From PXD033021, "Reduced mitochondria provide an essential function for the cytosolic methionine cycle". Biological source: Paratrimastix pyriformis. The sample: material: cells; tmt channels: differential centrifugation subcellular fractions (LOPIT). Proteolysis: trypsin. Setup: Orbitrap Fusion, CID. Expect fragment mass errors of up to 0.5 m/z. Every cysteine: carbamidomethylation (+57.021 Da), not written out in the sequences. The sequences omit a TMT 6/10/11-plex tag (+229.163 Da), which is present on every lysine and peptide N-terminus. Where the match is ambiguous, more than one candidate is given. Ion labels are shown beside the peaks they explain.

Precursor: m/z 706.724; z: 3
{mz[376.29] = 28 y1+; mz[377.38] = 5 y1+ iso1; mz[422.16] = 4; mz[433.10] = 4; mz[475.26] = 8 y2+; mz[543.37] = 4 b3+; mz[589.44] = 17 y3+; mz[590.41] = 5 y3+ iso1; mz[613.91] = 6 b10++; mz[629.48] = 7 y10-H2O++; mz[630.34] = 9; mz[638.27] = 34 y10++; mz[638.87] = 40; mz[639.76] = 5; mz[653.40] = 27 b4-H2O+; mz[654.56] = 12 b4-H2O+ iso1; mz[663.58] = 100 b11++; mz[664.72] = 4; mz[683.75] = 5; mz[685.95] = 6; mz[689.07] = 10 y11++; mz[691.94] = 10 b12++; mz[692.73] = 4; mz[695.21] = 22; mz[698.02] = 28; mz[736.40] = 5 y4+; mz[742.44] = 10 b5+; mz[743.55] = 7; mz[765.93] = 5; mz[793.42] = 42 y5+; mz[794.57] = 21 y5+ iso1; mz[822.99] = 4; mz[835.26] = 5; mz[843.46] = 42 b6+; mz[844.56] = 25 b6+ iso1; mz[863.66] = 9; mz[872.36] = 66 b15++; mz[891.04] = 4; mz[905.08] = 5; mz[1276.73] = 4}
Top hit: ALEQATPGDNVGFNVK
Estimated probability: 99%
Formula: C88[13C]8H154N22[15N]2O29
Neutral mass: 2117.150 Da
Residues whose order the peaks leave open: A1-E3, Q4-A5, P7-N10